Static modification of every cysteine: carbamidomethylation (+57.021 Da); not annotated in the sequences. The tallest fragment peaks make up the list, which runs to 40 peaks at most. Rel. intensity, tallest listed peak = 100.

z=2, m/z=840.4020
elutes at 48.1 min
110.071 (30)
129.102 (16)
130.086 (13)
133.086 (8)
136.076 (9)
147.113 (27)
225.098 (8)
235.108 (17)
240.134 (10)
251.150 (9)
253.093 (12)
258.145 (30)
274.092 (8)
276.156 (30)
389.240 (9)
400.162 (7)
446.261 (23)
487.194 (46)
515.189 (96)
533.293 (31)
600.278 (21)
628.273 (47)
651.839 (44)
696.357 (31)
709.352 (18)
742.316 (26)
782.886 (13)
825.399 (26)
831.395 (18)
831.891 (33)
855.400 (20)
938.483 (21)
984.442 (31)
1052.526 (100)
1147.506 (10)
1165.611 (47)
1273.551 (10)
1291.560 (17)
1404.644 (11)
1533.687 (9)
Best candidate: DFDHINLEYSGLEK, probability 0.99
Chemical formula: C75H110N18O26
Monoisotopic mass: 1678.7839 Da
Explained intensity: 97%
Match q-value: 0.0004
Stretches of unproven order: none
Explained peaks:
ion	m/z
H immonium	110.071
y1-H2O	129.102
y1-NH3	130.086
Y immonium	136.076
y1	147.113
int DH-CO	225.098
a2	235.108
int HI	251.150
int DH	253.093
y2-H2O	258.145
y2	276.156
y3	389.240
int FDH	400.162
y4	446.261
a4	487.194
b4	515.189
y5	533.293
a5	600.278
b5	628.273
y11^2+	651.839
y6	696.357
y12^2+	709.352
b6	742.316
y13^2+	782.886
y7	825.399
parent-H2O^2+	831.395
parent-NH3^2+	831.891
b7	855.400
y8	938.483
b8	984.442
y9	1052.526
b9	1147.506
y10	1165.611
b11-H2O	1273.551
b11	1291.560
b12	1404.644
b13	1533.687

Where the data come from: For digestion, trypsin was used. Mass spectrometer: Orbitrap Fusion. Fragmentation method: HCD.